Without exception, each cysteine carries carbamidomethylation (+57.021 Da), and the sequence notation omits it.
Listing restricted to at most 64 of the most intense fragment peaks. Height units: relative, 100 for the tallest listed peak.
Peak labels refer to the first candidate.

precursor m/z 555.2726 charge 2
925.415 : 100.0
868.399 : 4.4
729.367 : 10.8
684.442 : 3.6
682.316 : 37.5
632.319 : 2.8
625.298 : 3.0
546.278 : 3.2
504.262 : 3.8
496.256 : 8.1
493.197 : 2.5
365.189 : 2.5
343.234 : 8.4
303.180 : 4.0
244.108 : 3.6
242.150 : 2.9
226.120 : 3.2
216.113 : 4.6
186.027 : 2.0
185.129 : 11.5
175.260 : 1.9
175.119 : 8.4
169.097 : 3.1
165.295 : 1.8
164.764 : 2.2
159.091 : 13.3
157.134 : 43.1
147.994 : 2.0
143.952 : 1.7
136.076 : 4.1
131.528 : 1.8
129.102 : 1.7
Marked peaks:
175.119: y1
496.256: y4
625.298: y5
682.316: y6
868.399: y7
925.415: y8
185.129: b2
242.150: b3
157.134: a2
216.113: int(GW-CO)
244.108: int(GW)
136.076: immonium Y
159.091: immonium W
Potential peptides:
#1 AIGWGEYGTR (99%)
Formula: C50H72N14O15
Monoisotopic mass: 1108.5302 Da
Precursor mass error: +0.4 ppm
Share of listed intensity explained: 79%
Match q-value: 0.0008
Protein: Uncharacterized protein LOC113504293 isoform X1 (LOC113504293, A0A7E5WNM7)
Protein positions: 719-728

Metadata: Organisms in this study: Spodoptera frugiperda and Trichoplusia ni. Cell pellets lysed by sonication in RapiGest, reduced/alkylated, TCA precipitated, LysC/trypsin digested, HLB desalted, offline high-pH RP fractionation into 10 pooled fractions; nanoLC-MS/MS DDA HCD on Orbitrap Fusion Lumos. Conditions of this sample: strain: High Five; material: cells; extract: tryptic peptides, high pH reversed-phase prefractionated; method: MaxQuant Andromeda peak list, HCD FTMS. Proteolysis: trypsin. Peaks come from MaxQuant's processed lists, in which most multiply charged fragments are given as 1+.